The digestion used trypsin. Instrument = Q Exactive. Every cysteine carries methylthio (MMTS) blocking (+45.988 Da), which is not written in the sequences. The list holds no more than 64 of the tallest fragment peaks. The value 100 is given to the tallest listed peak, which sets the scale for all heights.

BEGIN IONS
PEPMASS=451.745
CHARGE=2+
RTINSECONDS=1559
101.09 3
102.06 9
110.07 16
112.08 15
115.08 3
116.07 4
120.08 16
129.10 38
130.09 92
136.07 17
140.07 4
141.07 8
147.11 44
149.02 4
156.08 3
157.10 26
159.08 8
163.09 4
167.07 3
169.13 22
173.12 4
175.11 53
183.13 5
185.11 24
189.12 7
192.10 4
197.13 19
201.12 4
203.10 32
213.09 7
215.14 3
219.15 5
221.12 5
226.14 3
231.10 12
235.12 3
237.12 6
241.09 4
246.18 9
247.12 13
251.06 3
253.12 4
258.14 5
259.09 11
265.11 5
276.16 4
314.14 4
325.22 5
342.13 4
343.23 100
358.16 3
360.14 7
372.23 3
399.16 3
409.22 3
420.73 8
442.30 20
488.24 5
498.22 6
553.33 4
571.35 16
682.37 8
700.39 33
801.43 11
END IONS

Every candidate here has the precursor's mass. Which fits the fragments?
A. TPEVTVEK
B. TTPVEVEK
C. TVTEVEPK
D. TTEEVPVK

Choice D, TTEEVPVK. Matches (b and y ions) = 3 for A, 5 for B, 3 for C and 8 for D.

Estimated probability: 0.99
Identified fragments: 343.23 y(3); 130.09 y(1)-NH3; 175.11 a(2); 147.11 y(1); 129.10 y(1)-H2O; 700.39 y(6); 203.10 b(2); 169.13 internal VP-CO; 442.30 y(4); 197.13 internal VP; 571.35 y(5); 231.10 internal TE; 259.09 internal EE; 801.43 y(7); 246.18 y(2); 682.37 y(6)-H2O; 360.14 internal TEE; 342.13 internal TEE-H2O; 553.33 y(5)-H2O; 314.14 b(3)-H2O; 358.16 internal EEV